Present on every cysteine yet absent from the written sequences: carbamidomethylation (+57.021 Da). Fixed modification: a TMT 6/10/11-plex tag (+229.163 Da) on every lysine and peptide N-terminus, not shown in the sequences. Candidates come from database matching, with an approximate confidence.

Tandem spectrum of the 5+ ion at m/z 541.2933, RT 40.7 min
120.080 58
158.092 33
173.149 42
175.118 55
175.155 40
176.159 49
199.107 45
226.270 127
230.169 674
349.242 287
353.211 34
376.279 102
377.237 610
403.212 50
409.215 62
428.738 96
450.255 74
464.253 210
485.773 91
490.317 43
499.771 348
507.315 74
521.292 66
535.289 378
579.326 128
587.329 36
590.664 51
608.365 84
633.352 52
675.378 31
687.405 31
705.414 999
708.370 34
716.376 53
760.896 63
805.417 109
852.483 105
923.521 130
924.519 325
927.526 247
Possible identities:
* RHEGFAAALGDGKEPEGIFSR (confidence 0.99)
Modified residues: only the fixed ones
Calculated monoisotopic mass: 2701.4342 Da
Precursor mass error: -1.5 ppm
Share of listed intensity explained: 40%
Bond coverage: 11 of 20
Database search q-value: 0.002
Precursor neutral mass: 2701.430 Da
Annotated peaks: 120.080 -> immonium F, 158.092 -> y1-NH3, 175.118 -> y1, 230.169 -> cleaved tag, 403.212 -> y7++, 409.215 -> y3, 428.738 -> b5++, 450.255 -> y10+++, 464.253 -> b6++, 499.771 -> b7++, 535.289 -> b8++, 579.326 -> y5, 587.329 -> int GDGK, 633.352 -> b14+++, 708.370 -> y6, 760.896 -> y12++, 805.417 -> y7

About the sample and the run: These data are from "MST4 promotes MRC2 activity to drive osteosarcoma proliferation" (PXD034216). Origin (species): Homo sapiens. Recorded for this sample: strain: SaOS-2; material: osteosarcoma cells; tmt mix: MST4 overexpression and empty vector control, three replicates each. Proteolytic enzyme: trypsin. For these measurements the instrument was Orbitrap Fusion and fragmentation was done by HCD.